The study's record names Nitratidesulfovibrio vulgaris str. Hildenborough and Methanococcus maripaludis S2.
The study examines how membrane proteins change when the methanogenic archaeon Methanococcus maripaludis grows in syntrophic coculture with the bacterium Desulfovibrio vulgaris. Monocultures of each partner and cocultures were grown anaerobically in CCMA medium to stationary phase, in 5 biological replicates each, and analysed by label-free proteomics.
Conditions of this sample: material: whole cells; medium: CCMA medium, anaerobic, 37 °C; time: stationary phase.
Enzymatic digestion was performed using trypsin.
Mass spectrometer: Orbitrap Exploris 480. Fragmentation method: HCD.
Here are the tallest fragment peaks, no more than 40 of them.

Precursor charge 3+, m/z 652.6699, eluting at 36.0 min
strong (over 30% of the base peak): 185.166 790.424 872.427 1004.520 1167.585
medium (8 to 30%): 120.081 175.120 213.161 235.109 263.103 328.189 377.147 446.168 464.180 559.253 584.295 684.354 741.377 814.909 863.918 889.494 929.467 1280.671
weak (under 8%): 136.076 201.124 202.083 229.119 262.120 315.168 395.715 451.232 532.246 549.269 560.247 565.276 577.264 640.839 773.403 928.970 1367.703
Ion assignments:
175.12 → y1
451.23 → y3
565.28 → y4
790.42 → y6
395.72 → y6++
889.49 → y7
1004.52 → y8
1167.59 → y9
584.30 → y9++
1280.67 → y10
640.84 → y10++
1367.70 → y11
684.35 → y11++
741.38 → y12++
814.91 → y13++
872.43 → y14++
928.97 → y15++
213.16 → b2
328.19 → b3
773.40 → y6-NH3
863.92 → y14-NH3++
185.17 → a2
201.12 → int(SL)
202.08 → int(NS)
229.12 → int(ID)
235.11 → int(DF-CO)
262.12 → int(FN)
263.10 → int(DF)
315.17 → int(NSL)
377.15 → int(DFN)
464.18 → int(DFNS)
120.08 → imm. F
136.08 → imm. Y
929.47 → y15++ M+1
Proposed peptide: VIDFNSLYDVPKNFER, probability 99%
PTMs: none
Monoisotopic mass: 1954.9789 Da
Precursor error: +4.6 ppm
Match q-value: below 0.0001
Protein match: Heat shock protein, Hsp20 family (DVU_2441, Q729B1)
Protein positions: 2-17
Taxon: Nitratidesulfovibrio vulgaris
Residues whose order the peaks leave open: P11-K12, F14-E15